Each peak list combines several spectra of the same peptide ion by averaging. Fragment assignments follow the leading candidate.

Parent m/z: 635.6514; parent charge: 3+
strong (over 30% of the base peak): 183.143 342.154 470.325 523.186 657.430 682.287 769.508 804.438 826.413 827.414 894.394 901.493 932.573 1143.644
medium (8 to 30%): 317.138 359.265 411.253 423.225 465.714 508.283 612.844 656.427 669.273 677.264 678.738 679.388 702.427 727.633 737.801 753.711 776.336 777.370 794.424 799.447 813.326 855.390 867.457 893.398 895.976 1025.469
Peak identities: y4 (470.325), b6 (682.287), y7 (769.508), y8 (932.573), b7 (813.326), y6 (656.427)
Sequence: HPDGQFMC(cam)YLSVPILK, 0.90
Mods: carbamidomethylation on C8
Explained intensity: 26%

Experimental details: The sample originates from Zea mays. Peptide fragmentation: CID.